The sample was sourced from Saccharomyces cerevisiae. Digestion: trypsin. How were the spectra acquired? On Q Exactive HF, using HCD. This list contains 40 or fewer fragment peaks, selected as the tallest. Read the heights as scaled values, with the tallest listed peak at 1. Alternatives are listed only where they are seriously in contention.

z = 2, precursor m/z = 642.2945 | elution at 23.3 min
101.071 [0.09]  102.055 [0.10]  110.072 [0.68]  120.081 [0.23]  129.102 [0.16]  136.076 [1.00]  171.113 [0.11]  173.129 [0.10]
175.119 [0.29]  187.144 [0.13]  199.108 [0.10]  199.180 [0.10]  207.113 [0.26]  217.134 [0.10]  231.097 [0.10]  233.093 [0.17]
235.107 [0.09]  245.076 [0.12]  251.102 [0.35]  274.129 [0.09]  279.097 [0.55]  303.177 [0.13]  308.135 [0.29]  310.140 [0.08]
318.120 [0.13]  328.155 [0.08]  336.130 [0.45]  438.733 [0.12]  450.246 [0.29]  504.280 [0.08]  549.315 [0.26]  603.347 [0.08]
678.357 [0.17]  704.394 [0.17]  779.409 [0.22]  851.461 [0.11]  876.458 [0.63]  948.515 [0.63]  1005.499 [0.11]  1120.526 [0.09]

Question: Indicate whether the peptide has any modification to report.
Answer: None to report.

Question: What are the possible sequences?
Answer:
1) YDEPTEVFAGR	fairly confident

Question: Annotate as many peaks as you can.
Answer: imm. Y 136.08 | y8 876.46 | b2 279.10 | a2 251.10 | y1 175.12 | y4 450.25 | y5 549.32 | imm. F 120.08 | y7 779.41 | y6 678.36 | y3 303.18 | DE internal 245.08 | y8^2 438.73 | PT-CO internal 171.11 | y9 1005.50 | PT internal 199.11 | TE internal 231.10 | imm. E 102.06 | y10 1120.53

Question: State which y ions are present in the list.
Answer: y1, y3, y4, y5, y6, y7, y8, y9 and y10.

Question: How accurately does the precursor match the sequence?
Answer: From the calculated m/z, 642.2988, an error of -6.6 ppm follows.